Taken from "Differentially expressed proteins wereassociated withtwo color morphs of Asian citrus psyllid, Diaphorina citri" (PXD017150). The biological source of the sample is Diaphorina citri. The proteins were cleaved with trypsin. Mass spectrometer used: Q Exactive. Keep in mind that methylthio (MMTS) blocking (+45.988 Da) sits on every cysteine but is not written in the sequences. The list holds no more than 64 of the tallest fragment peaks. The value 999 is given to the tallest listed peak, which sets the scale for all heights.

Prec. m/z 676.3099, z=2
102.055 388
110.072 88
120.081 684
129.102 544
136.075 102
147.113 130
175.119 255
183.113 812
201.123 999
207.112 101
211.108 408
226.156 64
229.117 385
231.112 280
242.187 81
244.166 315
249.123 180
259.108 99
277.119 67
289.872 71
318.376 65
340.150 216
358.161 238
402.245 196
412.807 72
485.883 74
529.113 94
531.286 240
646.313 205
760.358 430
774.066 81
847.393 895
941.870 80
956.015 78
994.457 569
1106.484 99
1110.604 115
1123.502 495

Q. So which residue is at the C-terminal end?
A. Arginine, symbol R.

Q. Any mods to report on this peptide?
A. None to report.

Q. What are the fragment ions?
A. 175.12: y1; 402.25: y3; 531.29: y4; 646.31: y5; 760.36: y6; 847.39: y7; 994.46: y8; 1123.50: y9; 229.12: b2; 358.16: b3; 1106.48: y9-NH3; 211.11: b2-H2O; 340.15: b3-H2O; 102.06: a1; 201.12: a2; 249.12: EF-CO internal; 259.11: EF-H2O internal; 277.12: EF internal; 120.08: immonium F

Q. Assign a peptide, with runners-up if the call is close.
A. EVEFSNDENIR (0.99)

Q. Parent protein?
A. Uncharacterized protein LOC103522928 (LOC103522928, A0A1S3DR82), residues 337 to 347 (not unique: other genes encoding it, 1).

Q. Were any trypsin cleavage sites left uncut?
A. Missed sites: 0.